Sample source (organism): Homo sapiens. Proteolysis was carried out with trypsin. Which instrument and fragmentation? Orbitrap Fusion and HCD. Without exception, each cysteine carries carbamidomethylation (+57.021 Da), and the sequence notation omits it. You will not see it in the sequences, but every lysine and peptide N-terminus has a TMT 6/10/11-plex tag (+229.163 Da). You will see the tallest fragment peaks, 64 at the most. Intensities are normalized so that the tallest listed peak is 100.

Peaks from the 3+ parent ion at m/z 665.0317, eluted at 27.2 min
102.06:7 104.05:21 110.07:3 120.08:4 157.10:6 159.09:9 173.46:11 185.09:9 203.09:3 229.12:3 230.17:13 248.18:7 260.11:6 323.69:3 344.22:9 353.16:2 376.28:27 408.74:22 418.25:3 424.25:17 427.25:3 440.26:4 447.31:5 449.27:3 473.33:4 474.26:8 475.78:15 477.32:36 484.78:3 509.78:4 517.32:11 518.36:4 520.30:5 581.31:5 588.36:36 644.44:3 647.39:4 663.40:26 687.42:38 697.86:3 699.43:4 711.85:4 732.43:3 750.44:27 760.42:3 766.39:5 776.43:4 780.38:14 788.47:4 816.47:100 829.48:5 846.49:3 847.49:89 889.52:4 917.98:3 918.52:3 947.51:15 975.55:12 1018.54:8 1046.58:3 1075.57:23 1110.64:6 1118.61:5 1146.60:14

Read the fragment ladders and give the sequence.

With a charge of 3+, the precursor at m/z 665.0317 amounts to 1992.073 Da as a neutral molecule.

Beginning at water plus a proton (19.018), read the y ions from the C-terminus:
y1 376.28: +357.26 = K(+229.16)
y2 477.32: +101.04 = T
y3 663.40: +186.08 = W
y4 750.44: +87.04 = S
y5 847.49: +97.05 = P
y6 918.52: +71.03 = A
y7 975.55: +57.03 = G
y8 1046.58: +71.03 = A
Spacing between the final y ion and MH+: 946.50 = an unassigned stretch

b ladder as read from the N-terminus, with a proton (1.007) as the base:
b2 418.25: +417.24 = a gap that could be G + M, or S + T, after taking off the terminal +229.16
b3 517.32: +99.07 = V
b4 588.36: +71.04 = A
b5 687.42: +99.06 = V
b6 816.47: +129.05 = E
b7 947.51: +131.04 = M
b8 1018.54: +71.03 = A
b9 1075.57: +57.03 = G
b10 1146.60: +71.03 = A

Reading, N- to C-terminus: {417.24}VAVEMAGAPSWTK (unresolved stretches are given as masses).

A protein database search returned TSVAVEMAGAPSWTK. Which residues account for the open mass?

(+229.16)-TS weighs 417.243, for the gap of 417.24.
Calculated mass 1992.076 Da; observed 1992.073 Da.

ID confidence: high, 99%
Peaks accounted for:
y1: 376.28
y2: 477.32
y3: 663.40
y4: 750.44
y5: 847.49
y5(2+): 424.25
y6: 918.52
y7: 975.55
y8: 1046.58
b2: 418.25
b3: 517.32
b4: 588.36
b5: 687.42
b6: 816.47
b7: 947.51
b8: 1018.54
b9: 1075.57
b10: 1146.60
y3-NH3(2+): 323.69
y4-H2O: 732.43
y5-H2O: 829.48
a6: 788.47
a10: 1118.61
internal-PS-CO: 157.10
internal-PS: 185.09
internal-MA: 203.09
internal-VE: 229.12
internal-MAG: 260.11
immonium E: 102.06
immonium M: 104.05
immonium W: 159.09
cleaved tag: 230.17